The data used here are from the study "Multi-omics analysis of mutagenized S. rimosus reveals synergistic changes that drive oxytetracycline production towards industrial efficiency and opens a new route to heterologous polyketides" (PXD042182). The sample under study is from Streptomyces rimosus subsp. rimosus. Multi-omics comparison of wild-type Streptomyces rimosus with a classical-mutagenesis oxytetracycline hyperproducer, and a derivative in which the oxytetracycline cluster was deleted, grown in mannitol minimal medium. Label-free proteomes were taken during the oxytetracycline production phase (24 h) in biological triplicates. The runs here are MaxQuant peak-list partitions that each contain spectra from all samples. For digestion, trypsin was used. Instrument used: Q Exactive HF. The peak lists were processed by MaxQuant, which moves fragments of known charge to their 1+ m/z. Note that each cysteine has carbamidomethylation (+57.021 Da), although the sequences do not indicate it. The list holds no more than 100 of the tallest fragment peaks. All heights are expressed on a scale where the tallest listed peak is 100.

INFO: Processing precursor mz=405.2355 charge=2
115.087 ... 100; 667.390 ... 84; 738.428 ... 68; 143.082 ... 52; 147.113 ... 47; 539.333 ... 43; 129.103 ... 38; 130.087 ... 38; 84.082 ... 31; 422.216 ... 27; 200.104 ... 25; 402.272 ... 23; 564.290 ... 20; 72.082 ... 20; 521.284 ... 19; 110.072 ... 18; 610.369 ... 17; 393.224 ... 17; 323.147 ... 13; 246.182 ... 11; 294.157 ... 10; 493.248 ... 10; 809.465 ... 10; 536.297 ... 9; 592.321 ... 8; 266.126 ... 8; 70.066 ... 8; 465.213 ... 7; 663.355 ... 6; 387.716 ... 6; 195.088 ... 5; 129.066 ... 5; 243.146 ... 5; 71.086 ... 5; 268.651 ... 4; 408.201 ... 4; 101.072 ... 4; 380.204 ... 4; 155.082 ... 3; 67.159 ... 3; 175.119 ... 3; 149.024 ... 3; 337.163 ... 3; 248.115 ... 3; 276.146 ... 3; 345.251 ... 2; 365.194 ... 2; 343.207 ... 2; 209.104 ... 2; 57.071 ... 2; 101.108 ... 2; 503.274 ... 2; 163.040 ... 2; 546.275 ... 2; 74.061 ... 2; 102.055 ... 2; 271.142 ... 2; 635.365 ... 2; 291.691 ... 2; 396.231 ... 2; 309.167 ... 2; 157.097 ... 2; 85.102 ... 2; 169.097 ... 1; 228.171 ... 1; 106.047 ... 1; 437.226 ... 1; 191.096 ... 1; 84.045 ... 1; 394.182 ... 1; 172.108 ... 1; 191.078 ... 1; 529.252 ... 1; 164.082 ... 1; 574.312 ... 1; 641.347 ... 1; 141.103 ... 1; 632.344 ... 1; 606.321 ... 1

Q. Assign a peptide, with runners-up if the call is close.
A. {"AAGAHGVVK": "secure"}

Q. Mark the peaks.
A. 147.113 y1 +K, 246.182 y2 +V, 345.251 y3 +V, 402.272 y4 +G, 539.333 y5 +H, 610.369 y6 +A, 667.390 y7 +G, 738.428 y8 +A, 143.082 b2 +AA, 200.104 b3 +G, 271.142 b4 +A, 408.201 b5 +H, 564.290 b7 +GV, 663.355 b8 +V, 129.103 y1-H2O, 130.087 y1-NH3, 228.171 y2-H2O, 546.275 b7-H2O, 115.087 a2, 172.108 a3, 243.146 a4, 380.204 a5, 536.297 a7, 635.365 a8, 396.231 prec-H2O^2, 809.465 prec, 101.072 AG-CO internal, 129.066 AG internal, 157.097 GV internal, 195.088 HG internal, 209.104 AH internal, 266.126 GAH internal, 294.157 HGV internal, 323.147 GAHG internal, 337.163 AGAH internal, 365.194 AHGV internal, 393.224 HGVV internal, 72.082 imm(V), 84.082 imm(K-NH3), 101.108 imm(K), 110.072 imm(H)

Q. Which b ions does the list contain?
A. b2, b3, b4, b5, b7 and b8.

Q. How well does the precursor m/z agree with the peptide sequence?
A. Using the theoretical m/z of 405.2350, one obtains an error of +1.1 ppm.